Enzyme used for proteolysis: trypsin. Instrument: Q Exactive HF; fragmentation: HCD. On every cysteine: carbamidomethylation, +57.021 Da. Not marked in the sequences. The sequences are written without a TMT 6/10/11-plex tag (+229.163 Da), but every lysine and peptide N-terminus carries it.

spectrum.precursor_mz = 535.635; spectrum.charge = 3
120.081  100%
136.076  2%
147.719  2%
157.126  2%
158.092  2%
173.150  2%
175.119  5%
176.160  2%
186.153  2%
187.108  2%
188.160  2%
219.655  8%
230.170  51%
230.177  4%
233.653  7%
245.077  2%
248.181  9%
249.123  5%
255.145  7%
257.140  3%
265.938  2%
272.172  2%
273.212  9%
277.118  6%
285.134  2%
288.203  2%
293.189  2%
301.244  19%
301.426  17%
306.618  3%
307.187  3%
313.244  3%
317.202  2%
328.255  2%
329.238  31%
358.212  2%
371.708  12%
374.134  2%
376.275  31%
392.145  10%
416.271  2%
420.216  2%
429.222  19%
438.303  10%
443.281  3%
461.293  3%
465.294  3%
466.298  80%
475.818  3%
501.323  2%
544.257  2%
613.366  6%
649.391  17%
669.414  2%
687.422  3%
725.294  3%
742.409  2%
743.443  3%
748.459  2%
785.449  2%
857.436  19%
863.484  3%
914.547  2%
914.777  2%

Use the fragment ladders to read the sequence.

The precursor is at m/z 535.635, its charge is 3+, and its neutral mass is 1603.883 Da.

y series (read from the C-terminus; start 19.018, water plus a proton):
y1 376.275: +357.257 = K(+229.16)
y3 649.391: +273.116 = a gap consistent with C(+57.02) + L/I, or S + W
y4 748.459: +99.068 = V
y5 863.484: +115.025 = D
The whole peptide (MH+) lies 741.41 above the last y ion, matching a gap (residues unknown)

Take a proton (1.007) as the start and read the b series from the N-terminus:
b1 329.238: +328.231 = V with the terminal +229.16
b2 466.298: +137.060 = H
b3 613.366: +147.068 = F
b4 742.409: +129.043 = E
b5 857.436: +115.027 = D

The steps fix VHFEDV<gap 273.116>K, where a mass stands for residues that they leave open.

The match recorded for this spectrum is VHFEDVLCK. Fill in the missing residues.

LC[+57.0215] weighs 273.115, for the gap of 273.116.
The peptide's calculated mass is 1603.880 Da.

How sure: 99%
Labelled peaks: F immonium 120.08, cleaved tag 230.17, b_2++ 233.65, internal ED 245.08, internal FE-CO 249.12, internal HF-CO 257.14, internal FE 277.12, internal HF 285.13, a_1+ 301.24, b_3++ 307.19, b_1+ 329.24, b_4++ 371.71, internal FED-H2O 374.13, y_1+ 376.28, internal FED 392.15, b_5-H2O++ 420.22, b_5++ 429.22, a_2+ 438.30, b_2+ 466.30, b_3+ 613.37, y_3+ 649.39, b_4+ 742.41, y_4+ 748.46, b_5+ 857.44, y_5+ 863.48